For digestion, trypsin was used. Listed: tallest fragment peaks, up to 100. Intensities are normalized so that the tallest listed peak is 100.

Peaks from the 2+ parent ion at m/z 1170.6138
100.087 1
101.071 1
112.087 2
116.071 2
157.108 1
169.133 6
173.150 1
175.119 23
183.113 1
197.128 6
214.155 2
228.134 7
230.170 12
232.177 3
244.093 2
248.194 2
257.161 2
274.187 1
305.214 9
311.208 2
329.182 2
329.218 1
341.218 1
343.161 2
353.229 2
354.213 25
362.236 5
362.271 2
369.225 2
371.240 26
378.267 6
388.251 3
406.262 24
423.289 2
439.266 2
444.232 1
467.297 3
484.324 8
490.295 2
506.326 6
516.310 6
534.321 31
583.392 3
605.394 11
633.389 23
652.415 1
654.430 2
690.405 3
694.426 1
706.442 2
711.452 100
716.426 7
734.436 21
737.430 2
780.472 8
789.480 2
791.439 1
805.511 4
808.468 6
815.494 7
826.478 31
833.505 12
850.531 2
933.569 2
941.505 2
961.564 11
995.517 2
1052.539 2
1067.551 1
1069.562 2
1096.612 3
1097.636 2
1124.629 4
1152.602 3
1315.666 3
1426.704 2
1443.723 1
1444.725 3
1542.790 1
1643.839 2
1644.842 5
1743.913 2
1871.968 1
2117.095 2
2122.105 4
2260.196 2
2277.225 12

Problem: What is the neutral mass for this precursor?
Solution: Neutral mass: 2339.213 Da; formula: (m/z − 1.00728) × 2.

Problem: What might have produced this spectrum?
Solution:
1. [+304.2071]-TQVTVQYM[+15.9949]QDN[+0.9840]GAVIPVR | very strong

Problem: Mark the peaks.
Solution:
mz,ion
711.452,y7
826.478,y8
534.321,b2
371.240,y3
354.213,y3-NH3
406.262,b1
633.389,b3
175.119,y1
734.436,b4
833.505,b5
961.564,b6
605.394,a3
305.214,intact tag
484.324,y4
716.426,b4-H2O
228.134,int QV
815.494,b5-H2O
197.128,int PV
516.310,b2-H2O
378.267,a1
169.133,int PV-CO
506.326,a2
805.511,a5
1124.629,b7
1152.602,y11-CH4SO
467.297,y4-NH3
1315.666,y12-CH4SO
583.392,y5
654.430,y6
112.087,immonium R-NH3
257.161,y2-NH3
941.505,y9
1069.562,y10
706.442,a4
1052.539,y10-NH3
343.161,int N[+0.9840]GAV
244.093,int QD
353.229,y3-H2O
933.569,a6
329.182,int QVT
1643.839,y15-CH4SO
157.108,y1-H2O
1542.790,y14-CH4SO
1443.723,y13-CH4SO
694.426,y7-NH3
341.218,int GAVI
101.071,immonium Q
274.187,y2

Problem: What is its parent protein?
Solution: S-adenosylmethionine synthase isoform type-1 (MAT1A, Q00266), residues 182 to 199.